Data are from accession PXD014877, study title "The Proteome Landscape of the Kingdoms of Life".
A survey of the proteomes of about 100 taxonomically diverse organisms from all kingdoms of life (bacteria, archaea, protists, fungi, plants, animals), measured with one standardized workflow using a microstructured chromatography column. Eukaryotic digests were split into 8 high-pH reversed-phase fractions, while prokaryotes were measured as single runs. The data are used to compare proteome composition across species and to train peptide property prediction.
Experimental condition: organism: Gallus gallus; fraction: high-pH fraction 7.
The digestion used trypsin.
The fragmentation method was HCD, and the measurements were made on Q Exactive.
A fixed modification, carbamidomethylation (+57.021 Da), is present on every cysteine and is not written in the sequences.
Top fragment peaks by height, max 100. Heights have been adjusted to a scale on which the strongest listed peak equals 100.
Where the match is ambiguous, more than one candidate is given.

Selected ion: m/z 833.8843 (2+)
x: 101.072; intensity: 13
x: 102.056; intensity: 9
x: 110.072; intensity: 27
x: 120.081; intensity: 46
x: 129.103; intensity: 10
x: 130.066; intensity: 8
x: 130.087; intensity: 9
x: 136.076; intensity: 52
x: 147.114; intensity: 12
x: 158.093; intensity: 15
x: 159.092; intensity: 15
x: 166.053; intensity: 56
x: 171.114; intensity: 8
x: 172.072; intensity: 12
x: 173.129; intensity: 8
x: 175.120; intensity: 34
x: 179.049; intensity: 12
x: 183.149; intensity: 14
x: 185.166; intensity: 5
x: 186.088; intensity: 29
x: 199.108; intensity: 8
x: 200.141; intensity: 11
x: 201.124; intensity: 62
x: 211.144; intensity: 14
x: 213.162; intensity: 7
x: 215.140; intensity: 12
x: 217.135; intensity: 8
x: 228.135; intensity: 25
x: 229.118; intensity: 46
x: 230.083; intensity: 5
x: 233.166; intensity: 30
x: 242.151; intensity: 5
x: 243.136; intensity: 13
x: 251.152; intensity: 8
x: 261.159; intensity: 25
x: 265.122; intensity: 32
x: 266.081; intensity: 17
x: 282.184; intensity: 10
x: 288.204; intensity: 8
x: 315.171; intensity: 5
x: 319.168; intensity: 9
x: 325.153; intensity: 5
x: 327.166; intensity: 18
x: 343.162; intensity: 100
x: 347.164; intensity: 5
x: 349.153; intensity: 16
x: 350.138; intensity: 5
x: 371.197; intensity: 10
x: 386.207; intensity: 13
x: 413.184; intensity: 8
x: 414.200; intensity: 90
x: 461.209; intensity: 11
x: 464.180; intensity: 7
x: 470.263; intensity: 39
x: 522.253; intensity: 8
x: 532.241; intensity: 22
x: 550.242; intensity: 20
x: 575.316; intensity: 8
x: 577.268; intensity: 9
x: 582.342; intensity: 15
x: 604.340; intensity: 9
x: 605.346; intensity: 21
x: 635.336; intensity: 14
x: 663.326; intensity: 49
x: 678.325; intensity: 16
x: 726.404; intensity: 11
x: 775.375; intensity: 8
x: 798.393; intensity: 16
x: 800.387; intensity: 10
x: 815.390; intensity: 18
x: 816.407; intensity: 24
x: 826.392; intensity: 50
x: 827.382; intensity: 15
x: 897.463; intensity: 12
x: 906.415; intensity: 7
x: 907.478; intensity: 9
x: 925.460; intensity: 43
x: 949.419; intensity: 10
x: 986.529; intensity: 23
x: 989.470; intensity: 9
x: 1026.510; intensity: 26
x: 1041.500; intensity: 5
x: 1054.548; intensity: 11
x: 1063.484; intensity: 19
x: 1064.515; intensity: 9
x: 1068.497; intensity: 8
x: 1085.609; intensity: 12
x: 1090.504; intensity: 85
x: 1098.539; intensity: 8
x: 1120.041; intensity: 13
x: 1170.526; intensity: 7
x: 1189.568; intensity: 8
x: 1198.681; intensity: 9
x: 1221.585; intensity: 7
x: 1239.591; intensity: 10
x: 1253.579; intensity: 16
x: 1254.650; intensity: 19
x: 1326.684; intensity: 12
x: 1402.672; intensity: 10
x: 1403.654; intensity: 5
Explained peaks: 166.053 y1; 265.122 y2; 678.325 y5; 1090.504 y8; 1253.579 y9; 229.118 b2; 343.162 b3; 414.200 b4; 577.268 b5; 1239.591 b10; 1026.510 y8-CH4SO; 1189.568 y9-CH4SO; 325.153 b3-H2O; 201.124 a2; 315.171 a3; 386.207 a4; 349.153 internal NAY; 413.184 internal PWE; 550.242 internal PWEH; 663.326 internal PWEHL; 826.392 internal PWEHLY; 102.056 immonium E; 110.072 immonium H; 136.076 immonium Y; 159.092 immonium W
Leading candidate: DLNAYPWEHLYVM[Oxidation]
Probability: 0.99
Alternatives: -
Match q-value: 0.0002; Protein match: Methylosome subunit pICln (CLNS1A, A0A8V0X4F1); Protein positions: 55-67; Taxon: Gallus gallus; Measured neutral mass: 1665.754 Da; Cleavage: one end was not made by the enzyme; Order not shown by the fragments: D1-L2, P6-E8, H9-L10